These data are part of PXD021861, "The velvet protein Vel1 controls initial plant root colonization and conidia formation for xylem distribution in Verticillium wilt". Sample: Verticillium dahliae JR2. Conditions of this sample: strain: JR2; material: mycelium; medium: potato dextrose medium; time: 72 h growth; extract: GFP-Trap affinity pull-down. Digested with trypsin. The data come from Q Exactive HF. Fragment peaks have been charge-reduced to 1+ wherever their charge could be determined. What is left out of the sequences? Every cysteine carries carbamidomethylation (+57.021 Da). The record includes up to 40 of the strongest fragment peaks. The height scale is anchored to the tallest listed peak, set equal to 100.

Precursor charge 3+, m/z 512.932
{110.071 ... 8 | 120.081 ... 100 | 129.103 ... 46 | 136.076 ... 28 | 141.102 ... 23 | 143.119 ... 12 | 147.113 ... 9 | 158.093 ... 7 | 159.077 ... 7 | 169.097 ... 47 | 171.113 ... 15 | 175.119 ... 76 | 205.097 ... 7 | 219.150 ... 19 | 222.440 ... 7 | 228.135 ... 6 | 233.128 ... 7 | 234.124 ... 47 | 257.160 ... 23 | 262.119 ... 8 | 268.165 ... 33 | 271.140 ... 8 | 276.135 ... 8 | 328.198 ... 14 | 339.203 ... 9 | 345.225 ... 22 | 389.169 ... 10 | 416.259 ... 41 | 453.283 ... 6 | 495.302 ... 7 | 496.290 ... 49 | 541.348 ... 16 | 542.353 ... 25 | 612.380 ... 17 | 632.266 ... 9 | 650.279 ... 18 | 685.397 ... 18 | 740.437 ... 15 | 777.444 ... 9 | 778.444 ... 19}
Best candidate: NFTTGEFGAVPAVAR, almost certain, 99%
PTMs: none; Calculated monoisotopic mass: 1535.7732 Da; Backbone bonds with an ion: 8 of 14; From protein: Aconitate hydratase, mitochondrial (BJF96_g9031, A0AA44WB10); Protein positions: 635-649; Neutral mass: 1535.774 Da; Order not shown by the fragments: N1-F2, T3-E6, G8-A9, V13-A14
Assigned peaks:
120.081 immonium F
141.102 internal-PA-CO
143.119 internal-AV-CO
158.093 y1-NH3
159.077 internal-TG
169.097 internal-PA
171.113 internal-AV
175.119 y1
205.097 internal-FG
228.135 internal-GAV
234.124 a2
257.160 y5++
262.119 b2
268.165 internal-AVP
276.135 internal-FGA
328.198 y3-NH3
339.203 internal-AVPA
345.225 y3
389.169 internal-TTGE
416.259 y4
496.290 y5-NH3
612.380 y6
632.266 b6-H2O
650.279 b6
740.437 y8